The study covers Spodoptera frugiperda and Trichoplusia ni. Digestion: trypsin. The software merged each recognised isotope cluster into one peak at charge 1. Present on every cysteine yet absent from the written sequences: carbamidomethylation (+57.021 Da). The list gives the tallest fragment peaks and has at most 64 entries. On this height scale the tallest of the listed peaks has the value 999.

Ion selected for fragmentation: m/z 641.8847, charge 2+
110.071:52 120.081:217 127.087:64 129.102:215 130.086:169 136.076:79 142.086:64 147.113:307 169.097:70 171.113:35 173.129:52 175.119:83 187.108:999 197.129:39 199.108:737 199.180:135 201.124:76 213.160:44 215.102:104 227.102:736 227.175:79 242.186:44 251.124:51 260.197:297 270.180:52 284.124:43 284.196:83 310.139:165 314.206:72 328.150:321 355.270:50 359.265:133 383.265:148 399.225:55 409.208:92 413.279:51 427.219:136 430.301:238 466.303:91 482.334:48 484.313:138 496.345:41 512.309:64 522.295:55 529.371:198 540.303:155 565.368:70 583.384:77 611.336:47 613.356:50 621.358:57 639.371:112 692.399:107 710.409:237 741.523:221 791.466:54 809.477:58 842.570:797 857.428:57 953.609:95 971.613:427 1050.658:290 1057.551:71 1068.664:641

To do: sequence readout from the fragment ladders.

The precursor ion at m/z 641.8847 carries charge 2+, so its neutral mass is 1281.755 Da.

Stepping through the y ions from the C-terminus, beginning from water plus a proton (19.018):
y1 147.113: +128.095 = K
y2 260.197: +113.084 = L/I
y3 359.265: +99.068 = V
y4 430.301: +71.036 = A
y5 529.371: +99.070 = V
y7 741.523: +212.152 = a gap (could be L/I + V, in either order)
y8 842.570: +101.047 = T
y9 971.613: +129.043 = E
y10 1068.664: +97.051 = P
Going from the last y ion to the whole peptide (MH+): 214.10 = a gap (could be D + V, in either order)

These steps get as far as [214.10 Da]PET[212.152 Da]VAVLK, leaving the gaps open. Leu and Ile weigh the same, so both are written L.

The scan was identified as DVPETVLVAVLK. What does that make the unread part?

Gap 214.10 -> DV (214.095)
Gap 212.152 -> VL (212.152)
Its calculated mass is 1281.754 Da, and the precursor gives 1281.755.

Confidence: 99%
Identified fragments: 129.102 y1-18 | 130.086 y1-17 | 147.113 y1 | 171.113 int. VA | 173.129 int. TV-28 | 187.108 a2 | 197.129 int. VP | 199.108 int. PE-28 | 201.124 int. TV | 213.160 int. VL | 215.102 b2 | 227.102 int. PE | 242.186 y2-18 | 260.197 y2 | 270.180 int. VAV | 284.196 int. LVA | 310.139 int. PET-18 | 314.206 int. TVL | 328.150 int. PET | 359.265 y3 | 383.265 int. VLVA | 413.279 y4-17 | 427.219 int. VPET | 430.301 y4 | 529.371 y5 | 540.303 int. PETVL | 639.371 int. PETVLV | 741.523 y7 | 842.570 y8 | 953.609 y9-18 | 971.613 y9 | 1050.658 y10-18 | 1068.664 y10